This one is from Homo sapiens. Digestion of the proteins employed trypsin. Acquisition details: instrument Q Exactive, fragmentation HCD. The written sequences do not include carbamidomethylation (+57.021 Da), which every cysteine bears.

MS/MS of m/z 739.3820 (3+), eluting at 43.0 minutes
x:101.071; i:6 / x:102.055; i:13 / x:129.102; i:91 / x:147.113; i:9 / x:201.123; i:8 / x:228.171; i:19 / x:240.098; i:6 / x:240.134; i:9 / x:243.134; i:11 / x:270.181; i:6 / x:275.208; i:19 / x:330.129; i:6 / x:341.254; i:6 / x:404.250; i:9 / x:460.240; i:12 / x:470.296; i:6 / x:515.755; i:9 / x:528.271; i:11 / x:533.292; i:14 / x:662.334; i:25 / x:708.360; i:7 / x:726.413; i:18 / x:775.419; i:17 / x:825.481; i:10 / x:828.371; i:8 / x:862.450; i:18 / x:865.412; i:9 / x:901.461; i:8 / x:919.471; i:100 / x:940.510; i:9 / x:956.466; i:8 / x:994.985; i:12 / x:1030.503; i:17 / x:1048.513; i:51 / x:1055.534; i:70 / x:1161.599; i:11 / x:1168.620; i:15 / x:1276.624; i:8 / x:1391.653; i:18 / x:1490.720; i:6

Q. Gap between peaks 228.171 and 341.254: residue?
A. Observed difference: 113.083. Matching residue: leucine or isoleucine (L/I). Residue mass: 113.084.

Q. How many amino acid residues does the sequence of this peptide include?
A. Residues: 19.

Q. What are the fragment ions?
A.
147.113  y1+
275.208  y2+
404.250  y3+
533.292  y4+
662.334  y5+
775.419  y6+
862.450  y7+
919.471  y8+
460.240  y8++
1048.513  y9+
1161.599  y10+
1276.624  y11+
1391.653  y12+
1490.720  y13+
994.985  y17++
228.171  b2+
341.254  b3+
470.296  b4+
726.413  b6+
825.481  b7+
940.510  b8+
1055.534  b9+
528.271  b9++
1168.620  b10+
129.102  y1-H2O+
901.461  y8-H2O+
1030.503  y9-H2O+
515.755  y9-H2O++
865.412  y15-NH3++
201.123  SL internal
243.134  LE internal
330.129  VDD internal
101.071  Imm-Q
102.055  Imm-E

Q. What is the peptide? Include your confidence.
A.
1. VKLEQQVDDLEGSLEQ(deam)EKK | 99%

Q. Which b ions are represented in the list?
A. b2, b3, b4, b6, b7, b8, b9 and b10.

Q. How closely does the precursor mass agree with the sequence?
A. The theoretical m/z is 739.3813, which gives an error of +1.0 ppm.

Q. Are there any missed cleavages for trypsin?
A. n = 2; after K2 and K18.

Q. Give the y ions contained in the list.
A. y1, y2, y3, y4, y5, y6, y7, y8, y9, y10, y11, y12, y13 and y17.